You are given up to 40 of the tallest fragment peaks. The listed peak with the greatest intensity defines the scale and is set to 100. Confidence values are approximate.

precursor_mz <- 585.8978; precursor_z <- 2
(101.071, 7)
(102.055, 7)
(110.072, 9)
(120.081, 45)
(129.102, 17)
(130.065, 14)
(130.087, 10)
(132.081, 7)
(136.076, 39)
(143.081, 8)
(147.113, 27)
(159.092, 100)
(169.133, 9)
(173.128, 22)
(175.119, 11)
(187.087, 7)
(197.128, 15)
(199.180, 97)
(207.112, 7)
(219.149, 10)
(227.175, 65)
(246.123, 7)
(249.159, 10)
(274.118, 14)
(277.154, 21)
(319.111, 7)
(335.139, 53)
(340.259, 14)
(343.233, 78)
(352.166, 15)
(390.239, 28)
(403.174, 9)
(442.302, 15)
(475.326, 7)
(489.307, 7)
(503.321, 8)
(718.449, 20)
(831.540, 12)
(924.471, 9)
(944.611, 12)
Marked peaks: 199.180 a2; 343.233 y3; 227.175 b2; 136.076 Imm-Y; 390.239 LIY internal; 147.113 y1; 277.154 IY internal; 718.449 y6; 129.102 y1-H2O; 442.302 y4; 197.128 VP internal; 340.259 b3; 944.611 y8; 831.540 y7; 130.087 y1-NH3; 249.159 IY-CO internal; 169.133 VP-CO internal; 503.321 ILIY internal; 489.307 IYLV internal
Rank 1: LILIYLVPVK (99%)
Modified residues: none
Elemental formula: C60H103N11O12
Precursor mass error: +1.9 ppm
Source protein: PCI domain-containing protein 2 homolog (PCID2, Q9VTL1)
Position in protein: 248-257
Precursor neutral mass: 1169.781 Da
Order not fixed by the main ion series: Y5-L6, P8-V9

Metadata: Organism(s): Drosophila melanogaster. Proteolysis was carried out with trypsin. Instrument = Q Exactive; fragmentation = HCD.